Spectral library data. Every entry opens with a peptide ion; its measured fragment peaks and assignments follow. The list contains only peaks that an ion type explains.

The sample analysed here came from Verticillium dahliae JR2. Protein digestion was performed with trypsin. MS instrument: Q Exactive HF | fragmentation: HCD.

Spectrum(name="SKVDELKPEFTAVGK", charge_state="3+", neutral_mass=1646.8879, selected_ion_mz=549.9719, peak_list=[(120.082,14,"F immonium"),(129.103,100,"y1-H2O"),(130.086,5,"y1-NH3"),(147.113,9,"y1"),(187.108,3,"y2-NH3"),(198.125,3,"b2-H2O"),(199.108,8,"b2-NH3"),(204.135,21,"y2"),(216.135,17,"b2"),(228.134,2,"internal-AVG"),(297.191,6,"b3-H2O"),(303.203,7,"y3"),(315.203,6,"b3"),(344.146,15,"internal-VDE"),(358.161,2,"internal-DEL"),(374.171,5,"internal-PEF"),(374.238,3,"y4"),(424.730,10,"y8++"),(430.228,2,"b4"),(457.230,3,"internal-VDEL"),(475.286,5,"y5"),(546.258,7,"internal-PEFTA"),(559.269,2,"b5"),(622.355,9,"y6"),(645.328,7,"internal-PEFTAV"),(667.350,7,"y12++"),(672.353,8,"b6"),(716.888,13,"y13++"),(751.394,3,"y7"),(848.455,37,"y8"),(976.551,6,"y9")])
Reliability: high, 99%

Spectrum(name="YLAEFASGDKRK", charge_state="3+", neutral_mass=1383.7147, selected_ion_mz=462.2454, peak_list=[(102.056,3,"E immonium"),(120.081,19,"F immonium"),(129.102,10,"y1-H2O"),(130.087,3,"y1-NH3"),(136.076,100,"Y immonium"),(147.113,7,"y1"),(157.134,3,"internal-LA-CO"),(173.093,8,"internal-AE-CO"),(185.129,2,"internal-LA"),(191.118,3,"internal-FA-CO"),(201.087,11,"internal-AE"),(219.113,3,"internal-FA"),(244.129,1,"internal-DK"),(249.160,31,"a2"),(277.154,4,"b2"),(303.214,4,"y2"),(314.173,1,"internal-LAE"),(345.700,5,"y6++"),(348.155,6,"internal-AEF"),(381.216,5,"y7++"),(431.310,13,"y3"),(445.746,1,"y8-H2O++"),(454.752,12,"y8++"),(510.268,2,"y9-H2O++"),(519.276,9,"y9++"),(545.782,1,"y10-H2O++"),(554.793,16,"y10++"),(603.356,5,"y5"),(611.330,4,"y11++"),(673.374,1,"y6-NH3"),(690.392,17,"y6"),(761.429,14,"y7"),(908.496,10,"y8")])
Reliability: high, 99%

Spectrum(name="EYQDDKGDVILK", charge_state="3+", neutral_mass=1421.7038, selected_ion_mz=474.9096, peak_list=[(101.072,16,"Q immonium"),(102.056,4,"a1"),(129.103,71,"y1-H2O"),(130.087,36,"y1-NH3"),(136.076,100,"Y immonium"),(147.113,63,"y1"),(185.166,4,"internal-VI-CO"),(199.181,7,"internal-IL-CO"),(213.161,2,"internal-VI"),(227.176,2,"internal-IL"),(242.187,8,"y2-H2O"),(244.094,4,"internal-QD"),(244.130,6,"internal-DK"),(260.197,51,"y2"),(265.119,21,"a2"),(272.125,10,"internal-GDV"),(275.103,21,"b2-H2O"),(292.130,8,"internal-YQ"),(373.281,14,"y3"),(378.237,5,"y7-NH3++"),(385.208,9,"internal-GDVI"),(386.751,13,"y7++"),(400.223,2,"internal-KGDV"),(403.162,8,"b3-H2O"),(416.178,4,"internal-DDKG"),(444.264,17,"y8++"),(472.351,13,"y4"),(492.768,3,"y9-H2O++"),(501.778,21,"y9++"),(556.802,15,"y10-H2O++"),(557.295,53,"y10-NH3++"),(565.807,4,"y10++"),(587.379,5,"y5"),(626.389,2,"y6-H2O"),(644.399,36,"y6"),(772.495,4,"y7"),(933.356,4,"b8-H2O"),(1002.548,2,"y9")])
Reliability: high, 99%

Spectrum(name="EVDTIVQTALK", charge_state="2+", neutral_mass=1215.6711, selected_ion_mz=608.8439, peak_list=[(84.082,4,"K-NH3 immonium"),(86.097,10,"L/I immonium"),(102.055,3,"a1"),(129.103,4,"y1-H2O"),(130.087,3,"y1-NH3"),(147.113,13,"y1"),(173.091,4,"internal-TA"),(187.145,5,"internal-TI-CO"),(189.087,15,"internal-DT-CO"),(199.071,11,"internal-DT-H2O"),(201.124,94,"a2"),(211.108,34,"b2-H2O"),(215.104,3,"internal-VD"),(215.139,3,"internal-TI"),(217.082,14,"internal-DT"),(228.134,5,"internal-VQ"),(229.119,15,"b2"),(260.197,15,"y2"),(301.152,3,"internal-QTA"),(311.170,4,"internal-VQT-H2O"),(326.134,18,"b3-H2O"),(329.180,4,"internal-VQT"),(331.232,12,"y3"),(344.146,3,"b3"),(400.219,5,"internal-VQTA"),(414.234,3,"internal-QTAL"),(427.182,44,"b4-H2O"),(429.233,3,"internal-VDTI"),(432.281,33,"y4"),(445.191,3,"b4"),(542.328,3,"y5-H2O"),(543.314,11,"y5-NH3"),(560.345,24,"y5"),(659.410,100,"y6"),(772.494,31,"y7"),(873.549,18,"y8"),(988.568,38,"y9")])
Reliability: high, 99%